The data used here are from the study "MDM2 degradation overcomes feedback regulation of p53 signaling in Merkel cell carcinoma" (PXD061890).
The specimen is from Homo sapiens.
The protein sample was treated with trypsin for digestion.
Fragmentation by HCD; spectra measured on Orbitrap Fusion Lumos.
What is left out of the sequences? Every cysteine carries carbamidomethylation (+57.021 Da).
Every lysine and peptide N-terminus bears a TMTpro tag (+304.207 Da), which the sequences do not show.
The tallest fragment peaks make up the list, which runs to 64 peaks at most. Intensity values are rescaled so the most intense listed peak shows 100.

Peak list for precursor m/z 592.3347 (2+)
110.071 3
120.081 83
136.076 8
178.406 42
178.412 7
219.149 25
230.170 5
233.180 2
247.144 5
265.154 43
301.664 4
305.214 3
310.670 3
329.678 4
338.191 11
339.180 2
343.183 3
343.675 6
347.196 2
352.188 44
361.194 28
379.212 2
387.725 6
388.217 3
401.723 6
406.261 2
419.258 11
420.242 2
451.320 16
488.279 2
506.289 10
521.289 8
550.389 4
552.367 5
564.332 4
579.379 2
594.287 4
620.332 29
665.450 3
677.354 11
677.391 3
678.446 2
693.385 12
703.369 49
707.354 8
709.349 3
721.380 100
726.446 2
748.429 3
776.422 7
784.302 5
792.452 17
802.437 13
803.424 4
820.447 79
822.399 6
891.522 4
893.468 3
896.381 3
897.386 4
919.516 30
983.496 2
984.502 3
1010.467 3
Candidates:
1. NSNTVVFV - very strong
Modified residues: only the fixed ones | Theoretical neutral mass: 1182.6569 Da | Mass error: -1.8 ppm | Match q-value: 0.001 | From protein: TOX high mobility group box family member 4 (TOX4, O94842) | Position in protein: 613-620 | Organism: Homo sapiens | Precursor neutral mass: 1182.655 Da | Residues whose order the peaks leave open: F7-V8
Identified fragments:
immonium F	120.081
y2-H2O	247.144
y2	265.154
whole tag	305.214
b1	419.258
b2-H2O	488.279
b2	506.289
b3	620.332
a4	693.385
b4-H2O	703.369
b4	721.380
a5	792.452
b5-H2O	802.437
b5-NH3	803.424
b5	820.447
a6	891.522
b6	919.516